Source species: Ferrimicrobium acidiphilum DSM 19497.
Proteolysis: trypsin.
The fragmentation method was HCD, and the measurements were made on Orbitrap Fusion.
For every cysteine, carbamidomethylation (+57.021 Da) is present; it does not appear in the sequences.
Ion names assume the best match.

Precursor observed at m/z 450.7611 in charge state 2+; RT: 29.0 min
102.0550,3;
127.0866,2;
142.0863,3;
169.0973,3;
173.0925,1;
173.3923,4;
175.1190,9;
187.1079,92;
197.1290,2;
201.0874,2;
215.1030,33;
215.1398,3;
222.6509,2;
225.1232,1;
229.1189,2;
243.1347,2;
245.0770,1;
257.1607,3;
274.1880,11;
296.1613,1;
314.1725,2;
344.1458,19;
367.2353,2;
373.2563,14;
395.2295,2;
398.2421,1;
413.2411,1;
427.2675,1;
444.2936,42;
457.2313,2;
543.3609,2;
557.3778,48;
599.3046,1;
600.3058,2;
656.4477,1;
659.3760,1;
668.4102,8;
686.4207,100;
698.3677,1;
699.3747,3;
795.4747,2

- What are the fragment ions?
  immonium E = 102.0550 | y1 = 175.1190 | a2 = 187.1079 | b2 = 215.1030 | internal EL-CO = 215.1398 | y4++ = 222.6509 | internal EL-H2O = 225.1232 | internal VE = 229.1189 | internal EL = 243.1347 | y2-NH3 = 257.1607 | y2 = 274.1880 | internal ELA-H2O = 296.1613 | internal ELA = 314.1725 | b3 = 344.1458 | y3 = 373.2563 | internal VELA = 413.2411 | y4-NH3 = 427.2675 | y4 = 444.2936 | b4 = 457.2313 | y5 = 557.3778 | y6-H2O = 668.4102 | y6 = 686.4207

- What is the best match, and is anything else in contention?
  #1 DVELAVVR, very strong, 99%

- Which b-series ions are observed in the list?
  b2, b3 and b4.

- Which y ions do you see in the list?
  y1, y2, y3, y4, y5 and y6.

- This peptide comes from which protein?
  Adenylosuccinate lyase (purB, A0A0D8FWF8), residues 25 to 32.

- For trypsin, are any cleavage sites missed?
  No missed sites.